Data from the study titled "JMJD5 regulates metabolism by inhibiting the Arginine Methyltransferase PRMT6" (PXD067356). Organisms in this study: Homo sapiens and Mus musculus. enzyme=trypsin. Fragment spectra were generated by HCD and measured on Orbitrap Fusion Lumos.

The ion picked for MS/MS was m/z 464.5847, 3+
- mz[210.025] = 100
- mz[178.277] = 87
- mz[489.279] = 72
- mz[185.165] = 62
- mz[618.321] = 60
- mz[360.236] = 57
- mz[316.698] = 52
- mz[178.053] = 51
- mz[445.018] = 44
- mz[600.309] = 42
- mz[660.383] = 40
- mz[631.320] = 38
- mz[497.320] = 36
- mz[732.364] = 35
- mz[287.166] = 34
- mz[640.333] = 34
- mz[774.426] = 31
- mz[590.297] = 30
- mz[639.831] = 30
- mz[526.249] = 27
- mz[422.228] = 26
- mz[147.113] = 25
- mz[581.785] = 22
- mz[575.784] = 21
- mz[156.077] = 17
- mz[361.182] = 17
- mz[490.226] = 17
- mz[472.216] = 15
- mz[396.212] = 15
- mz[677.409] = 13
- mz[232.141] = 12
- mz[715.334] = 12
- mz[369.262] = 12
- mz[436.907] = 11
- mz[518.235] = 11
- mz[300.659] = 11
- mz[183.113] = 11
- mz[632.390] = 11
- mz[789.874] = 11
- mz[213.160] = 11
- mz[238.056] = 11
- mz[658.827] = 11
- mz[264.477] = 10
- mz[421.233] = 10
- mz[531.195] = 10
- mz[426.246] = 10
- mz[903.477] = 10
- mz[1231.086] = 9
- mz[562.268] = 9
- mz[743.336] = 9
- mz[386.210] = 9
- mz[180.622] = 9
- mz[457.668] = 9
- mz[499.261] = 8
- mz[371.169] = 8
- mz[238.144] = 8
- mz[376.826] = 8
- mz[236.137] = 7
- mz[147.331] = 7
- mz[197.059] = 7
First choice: LVRQYNEEGRK (high, 99%)
Mods: none; Monoisotopic mass: 1390.7317 Da; Precursor neutral mass: 1390.732 Da
Matched peaks: 147.11 = y1; 360.24 = y3; 180.62 = y3^2; 489.28 = y4; 618.32 = y5; 732.36 = y6; 590.30 = y9^2; 639.83 = y10^2; 213.16 = b2; 369.26 = b3; 497.32 = b4; 660.38 = b5; 774.43 = b6; 903.48 = b7; 236.14 = y4-H2O^2; 600.31 = y5-H2O; 300.66 = y5-H2O^2; 715.33 = y6-NH3; 581.79 = y9-NH3^2; 631.32 = y10-NH3^2; 185.17 = a2; 632.39 = a5; 472.22 = internal EEGR; 640.33 = y10^2+i